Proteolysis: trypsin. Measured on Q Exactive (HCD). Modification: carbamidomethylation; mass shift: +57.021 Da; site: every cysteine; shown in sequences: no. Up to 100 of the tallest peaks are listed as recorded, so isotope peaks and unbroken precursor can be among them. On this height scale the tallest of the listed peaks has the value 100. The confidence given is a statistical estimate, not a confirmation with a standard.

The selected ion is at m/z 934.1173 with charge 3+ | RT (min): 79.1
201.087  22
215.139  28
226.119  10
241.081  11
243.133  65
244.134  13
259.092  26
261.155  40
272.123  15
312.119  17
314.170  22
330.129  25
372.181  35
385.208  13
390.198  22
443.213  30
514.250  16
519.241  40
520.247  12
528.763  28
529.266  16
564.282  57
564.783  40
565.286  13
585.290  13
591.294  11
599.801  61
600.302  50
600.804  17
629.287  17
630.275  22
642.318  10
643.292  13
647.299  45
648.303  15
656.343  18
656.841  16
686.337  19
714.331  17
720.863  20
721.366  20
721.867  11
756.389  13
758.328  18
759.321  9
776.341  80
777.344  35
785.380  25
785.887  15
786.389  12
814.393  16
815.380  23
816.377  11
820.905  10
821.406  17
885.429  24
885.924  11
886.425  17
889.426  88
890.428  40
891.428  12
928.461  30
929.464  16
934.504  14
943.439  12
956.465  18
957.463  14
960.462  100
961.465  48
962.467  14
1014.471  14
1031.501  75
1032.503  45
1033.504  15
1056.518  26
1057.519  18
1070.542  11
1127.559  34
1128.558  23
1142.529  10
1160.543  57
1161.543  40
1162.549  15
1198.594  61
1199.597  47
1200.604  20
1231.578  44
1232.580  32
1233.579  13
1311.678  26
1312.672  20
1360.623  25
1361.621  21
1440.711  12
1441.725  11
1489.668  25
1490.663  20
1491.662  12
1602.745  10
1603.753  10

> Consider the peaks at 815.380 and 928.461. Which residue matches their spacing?
Subtraction gives 113.081, which matches the residue mass of leucine or isoleucine (L/I) (113.084).

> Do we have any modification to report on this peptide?
No, none.

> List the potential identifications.
1. LEAEKDELQAALEEAEAALEQEENK (confidence 0.99)

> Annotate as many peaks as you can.
y2 (261.16), y3 (390.20), y4 (519.24), y5 (647.30), y6 (776.34), y7 (889.43), y8 (960.46), y9 (1031.50), y10 (1160.54), y11 (1231.58), y12 (1360.62), y13 (1489.67), y14 (1602.75), b2 (243.13), b3 (314.17), b4 (443.21), b6 (686.34), b7 (815.38), b8 (928.46), b9 (1056.52), b9^2 (528.76), b10 (1127.56), b10^2 (564.28), b11 (1198.59), b11^2 (599.80), b12 (1311.68), b12^2 (656.34), b13 (1440.71), b13^2 (720.86), b14^2 (785.38), b15^2 (820.91), b16^2 (885.43), b18^2 (956.47), y5-H2O (629.29), y5-NH3 (630.28), y6-H2O (758.33), y6-NH3 (759.32), y8-NH3 (943.44), y9-NH3 (1014.47), y10-H2O (1142.53), a2 (215.14), EA internal (201.09), EE-H2O internal (241.08), EE internal (259.09), AEA internal (272.12), EAE-H2O internal (312.12), EAE internal (330.13), AALE internal (385.21), y4 M+1 (520.25), b9^2 M+1 (529.27), b10^2 M+1 (564.78), b10^2 M+2 (565.29), b11^2 M+1 (600.30), b11^2 M+2 (600.80), y5 M+1 (648.30), b12^2 M+1 (656.84), b13^2 M+1 (721.37), b13^2 M+2 (721.87), y6 M+1 (777.34), b14^2 M+1 (785.89), b14^2 M+2 (786.39), b7 M+1 (816.38), b15^2 M+1 (821.41), b16^2 M+1 (885.92), b16^2 M+2 (886.43), y7 M+1 (890.43), y7 M+2 (891.43), b8 M+1 (929.46), y8 M+1 (961.47), y8 M+2 (962.47), y9 M+1 (1032.50), y9 M+2 (1033.50), b9 M+1 (1057.52), b10 M+1 (1128.56), y10 M+1 (1161.54), y10 M+2 (1162.55), b11 M+1 (1199.60), b11 M+2 (1200.60), y11 M+1 (1232.58), y11 M+2 (1233.58), b12 M+1 (1312.67), y12 M+1 (1361.62), b13 M+1 (1441.73), y13 M+1 (1490.66), y13 M+2 (1491.66), y14 M+1 (1603.75)